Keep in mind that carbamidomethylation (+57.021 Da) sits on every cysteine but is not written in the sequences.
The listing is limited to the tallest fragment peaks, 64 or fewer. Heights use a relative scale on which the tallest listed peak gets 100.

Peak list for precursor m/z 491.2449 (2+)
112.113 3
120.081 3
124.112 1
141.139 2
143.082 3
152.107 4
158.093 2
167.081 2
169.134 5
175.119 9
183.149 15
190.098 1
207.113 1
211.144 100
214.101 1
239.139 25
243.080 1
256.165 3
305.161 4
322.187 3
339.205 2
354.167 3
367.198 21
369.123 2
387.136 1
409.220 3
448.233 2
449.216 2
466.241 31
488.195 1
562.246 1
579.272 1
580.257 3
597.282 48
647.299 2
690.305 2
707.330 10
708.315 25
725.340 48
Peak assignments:
m/z 175.119: y1 +R
m/z 322.187: y2 +F
m/z 409.220: y3 +S
m/z 466.241: y4 +G
m/z 597.282: y5 +M
m/z 725.340: y6 +Q
m/z 158.093: y1-NH3
m/z 305.161: y2-NH3
m/z 448.233: y4-H2O
m/z 449.216: y4-NH3
m/z 579.272: y5-H2O
m/z 580.257: y5-NH3
m/z 707.330: y6-H2O
m/z 708.315: y6-NH3
m/z 354.167: y6-H2O²⁺
m/z 239.139: b2-H2O
m/z 367.198: b3-H2O
m/z 120.081: F immonium
Possible peptides:
#1 (ac)-TIQMGSFR, 0.99
Calculated mass: 980.4750 Da | Error: +0.3 ppm | Order not shown by the fragments: T1-I2

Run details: In terms of species, the sample is from Homo sapiens. Protease: trypsin. MS/MS fragmentation: HCD.